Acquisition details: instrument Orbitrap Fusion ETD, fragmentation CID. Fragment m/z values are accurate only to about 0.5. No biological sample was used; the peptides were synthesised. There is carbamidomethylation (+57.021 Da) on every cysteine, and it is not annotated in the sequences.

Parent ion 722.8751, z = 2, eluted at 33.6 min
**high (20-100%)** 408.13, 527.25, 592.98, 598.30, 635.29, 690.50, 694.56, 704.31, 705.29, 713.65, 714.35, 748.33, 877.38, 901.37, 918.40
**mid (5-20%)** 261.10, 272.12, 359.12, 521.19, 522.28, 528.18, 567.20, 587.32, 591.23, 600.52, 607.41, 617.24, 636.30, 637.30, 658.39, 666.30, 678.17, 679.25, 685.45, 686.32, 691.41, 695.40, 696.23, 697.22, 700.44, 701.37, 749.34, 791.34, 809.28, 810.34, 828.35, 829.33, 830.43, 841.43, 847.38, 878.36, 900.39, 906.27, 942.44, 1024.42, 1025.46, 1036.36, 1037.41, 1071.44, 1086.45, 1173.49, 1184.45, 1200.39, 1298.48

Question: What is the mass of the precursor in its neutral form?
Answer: Computed: 1443.736 Da. Method: (m/z − 1.00728) × 2.

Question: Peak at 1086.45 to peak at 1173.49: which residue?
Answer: The residue matching the gap of 87.04 is serine (S), residue mass 87.03.

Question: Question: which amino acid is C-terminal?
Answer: The residue is arginine (R).

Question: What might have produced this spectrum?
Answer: LFLENTEAPASPR (99%)

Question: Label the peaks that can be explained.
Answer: {"y2": 272.12, "y3": 359.12, "y5": 527.25, "y6": 598.30, "y8": 828.35, "y9": 942.44, "y10": 1071.44, "y11": 1184.45, "y11^2+": 592.98, "y12^2+": 666.30, "b2": 261.10, "b5": 617.24, "b7": 847.38, "b8": 918.40, "b10": 1086.45, "b11": 1173.49, "b7-NH3": 830.43, "b8-H2O": 900.39, "b8-NH3": 901.37, "p-H2O^2+": 713.65, "y5 M+1": 528.18}

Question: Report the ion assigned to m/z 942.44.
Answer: Assignment for m/z 942.44: y9, i.e. the last 9 residues (NTEAPASPR), charge 1+.

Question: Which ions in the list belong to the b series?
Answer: b2, b5, b7, b8, b10 and b11.